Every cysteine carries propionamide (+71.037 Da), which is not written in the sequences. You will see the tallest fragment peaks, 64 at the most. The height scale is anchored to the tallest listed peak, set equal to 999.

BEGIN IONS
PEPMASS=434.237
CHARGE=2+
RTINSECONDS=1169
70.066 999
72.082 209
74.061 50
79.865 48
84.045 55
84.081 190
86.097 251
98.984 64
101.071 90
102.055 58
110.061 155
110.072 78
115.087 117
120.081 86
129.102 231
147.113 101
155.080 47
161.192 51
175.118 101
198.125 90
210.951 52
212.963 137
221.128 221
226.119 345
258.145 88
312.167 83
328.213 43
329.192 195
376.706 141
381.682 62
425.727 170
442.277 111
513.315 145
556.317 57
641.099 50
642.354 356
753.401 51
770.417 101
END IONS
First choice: PQEALPGR (prob. 99%)
Modified residues: none; Elemental formula: C37H62N12O12; Monoisotopic mass: 866.4610 Da; Intensity explained: 61%; Protein: Mitochondrial peptide methionine sulfoxide reductase (MSRA, P54149); Location: 31-38; Taxon: Bos taurus; Precursor neutral mass: 866.459 Da; Order taken from the database: P6-G7
Peak annotations:
175.118 → y1 +R
329.192 → y3 +PG
442.277 → y4 +L
513.315 → y5 +A
642.354 → y6 +E
770.417 → y7 +Q
226.119 → b2 +PQ
312.167 → y3-NH3
376.706 → y7-H2O++
198.125 → a2
425.727 → precursor-NH3++
155.080 → int. PG
70.066 → imm. P
84.045 → imm. E-H2O
86.097 → imm. L/I
101.071 → imm. Q
102.055 → imm. E

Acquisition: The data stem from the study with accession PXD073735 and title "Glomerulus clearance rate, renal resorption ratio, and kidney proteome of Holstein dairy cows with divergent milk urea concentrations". This sample is of Bos taurus origin. Proteolysis: trypsin. Instrument: Q Exactive HF.